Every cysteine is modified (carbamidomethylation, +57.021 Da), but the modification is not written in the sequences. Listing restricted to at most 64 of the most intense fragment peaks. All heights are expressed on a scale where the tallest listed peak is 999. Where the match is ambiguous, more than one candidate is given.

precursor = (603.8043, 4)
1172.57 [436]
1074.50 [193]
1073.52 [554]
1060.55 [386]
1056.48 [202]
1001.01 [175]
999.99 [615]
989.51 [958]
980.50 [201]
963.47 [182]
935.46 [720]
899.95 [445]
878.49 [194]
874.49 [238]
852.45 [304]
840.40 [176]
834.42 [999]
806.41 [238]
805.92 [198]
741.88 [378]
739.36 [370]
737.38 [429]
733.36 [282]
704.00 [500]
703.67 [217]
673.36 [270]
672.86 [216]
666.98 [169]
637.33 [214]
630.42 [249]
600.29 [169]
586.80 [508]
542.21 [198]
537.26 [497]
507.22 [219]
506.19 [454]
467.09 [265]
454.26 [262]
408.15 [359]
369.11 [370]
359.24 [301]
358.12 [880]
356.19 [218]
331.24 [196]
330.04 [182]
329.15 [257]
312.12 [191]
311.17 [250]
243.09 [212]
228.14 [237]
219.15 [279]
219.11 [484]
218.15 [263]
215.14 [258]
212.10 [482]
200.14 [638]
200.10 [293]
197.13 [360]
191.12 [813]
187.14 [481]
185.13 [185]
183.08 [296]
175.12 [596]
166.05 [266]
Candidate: LTAQEAMGHEYFRPVVEAHAR
Estimated confidence: 99%
Formula: C106H162N32O31S
Calculated monoisotopic mass: 2411.1804 Da
Precursor error: +3.2 ppm
Bonds covered: 11 of 20
Source protein: Casein kinase II subunit alpha (kin-3, P18334)
Protein positions: 312-332
Organism: Caenorhabditis elegans
Precursor neutral mass: 2411.188 Da
Residues the ladder does not order: L1-T2, A3-Q4, Y11-R13, P14-E17, A18-A20
Ion assignments:
mz,ion
175.12,y1
187.14,a2
197.13,b2-H2O
215.14,b2
219.11,y4-NH3++
329.15,int(AQE)
454.26,y4
600.29,y15+++
666.98,y17+++
672.86,y11++
733.36,y19+++
737.38,y12++
805.92,y13++
834.42,y14++
878.49,y8
899.95,y15++
935.46,y16++
999.99,y17++
Further peaks fit a co-eluting peptide: FADDESIVIAK (2+, m/z 604.32): y2 218.15, y3 331.24, y6 630.42, y8 874.49, y9 989.51, y10 1060.55

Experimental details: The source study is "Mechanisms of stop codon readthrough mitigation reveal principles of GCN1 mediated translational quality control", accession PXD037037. Organisms in this study: Caenorhabditis elegans and Homo sapiens. The sample was digested using trypsin. Acquisition: HCD on Q Exactive HF.